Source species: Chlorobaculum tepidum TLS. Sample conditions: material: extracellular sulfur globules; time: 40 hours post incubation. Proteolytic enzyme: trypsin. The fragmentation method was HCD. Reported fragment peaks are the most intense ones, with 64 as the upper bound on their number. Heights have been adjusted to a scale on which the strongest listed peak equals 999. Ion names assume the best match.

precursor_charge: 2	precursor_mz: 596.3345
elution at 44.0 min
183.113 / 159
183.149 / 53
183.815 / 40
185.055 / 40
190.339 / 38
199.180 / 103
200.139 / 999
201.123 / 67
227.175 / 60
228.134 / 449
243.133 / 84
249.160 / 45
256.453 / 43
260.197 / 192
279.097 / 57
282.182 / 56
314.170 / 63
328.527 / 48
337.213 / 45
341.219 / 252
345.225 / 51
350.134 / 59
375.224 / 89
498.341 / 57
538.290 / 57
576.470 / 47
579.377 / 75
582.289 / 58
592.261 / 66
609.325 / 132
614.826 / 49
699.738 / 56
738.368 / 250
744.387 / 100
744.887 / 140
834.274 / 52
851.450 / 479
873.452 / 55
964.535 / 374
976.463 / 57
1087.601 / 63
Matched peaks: 260.20 = y2 +LK | 375.22 = y3 +D | 538.29 = y4 +Y | 609.33 = y5 +A | 738.37 = y6 +E | 851.45 = y7 +L | 964.54 = y8 +I | 228.13 = b2 +NL | 341.22 = b3 +I | 200.14 = a2 | 199.18 = int LI-CO | 227.18 = int LI | 243.13 = int LE | 279.10 = int YD | 314.17 = int LEA | 350.13 = int AYD
Assignment: NLILEAYDLK (secure)
Modified residues: none | Formula: C55H90N12O17 | Matched intensity: 70% | Backbone bonds with an ion: 7 of 9 | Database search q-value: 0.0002 | Source protein: DUF4136 domain-containing protein (CT1157, Q8KD97) | Position in protein: 156-165 | Residues whose order the peaks leave open: N1-L2, L9-K10